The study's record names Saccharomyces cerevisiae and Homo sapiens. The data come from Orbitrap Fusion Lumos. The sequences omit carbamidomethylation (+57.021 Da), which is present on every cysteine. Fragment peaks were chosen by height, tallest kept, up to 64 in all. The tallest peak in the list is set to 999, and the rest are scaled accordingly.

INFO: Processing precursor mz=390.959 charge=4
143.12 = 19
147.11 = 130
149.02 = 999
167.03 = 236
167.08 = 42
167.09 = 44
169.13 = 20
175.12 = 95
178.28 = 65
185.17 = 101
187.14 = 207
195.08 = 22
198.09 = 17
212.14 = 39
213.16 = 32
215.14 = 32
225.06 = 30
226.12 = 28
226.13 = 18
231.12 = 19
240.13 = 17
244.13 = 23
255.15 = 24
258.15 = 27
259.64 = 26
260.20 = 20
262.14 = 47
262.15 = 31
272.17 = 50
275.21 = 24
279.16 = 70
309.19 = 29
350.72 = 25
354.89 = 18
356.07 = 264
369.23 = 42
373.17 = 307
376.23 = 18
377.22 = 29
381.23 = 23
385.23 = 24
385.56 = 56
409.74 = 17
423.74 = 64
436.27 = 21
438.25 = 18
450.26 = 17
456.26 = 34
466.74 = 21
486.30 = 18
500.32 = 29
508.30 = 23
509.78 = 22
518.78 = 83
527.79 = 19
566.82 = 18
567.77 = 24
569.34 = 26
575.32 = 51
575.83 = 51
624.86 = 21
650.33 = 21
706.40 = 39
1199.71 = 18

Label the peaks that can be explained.
147.11 → y1
275.21 → y2
500.32 → y4
466.74 → y7++
567.77 → y9++
215.14 → b2
569.34 → y5-H3PO4
706.40 → y6-H3PO4
518.78 → y9-H3PO4++
575.32 → y10-H3PO4++
624.86 → y11-H3PO4++
187.14 → a2
575.83 → y10-H3PO4++ isotope

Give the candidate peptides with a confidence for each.
TLVLSDKHS[Phospho]PQKK
Conf.: high, 95%

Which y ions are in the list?
y1, y2, y4, y7 and y9.

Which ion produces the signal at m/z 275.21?
At m/z 275.21: y2, corresponding to the last 2 residues (KK), charge 1+.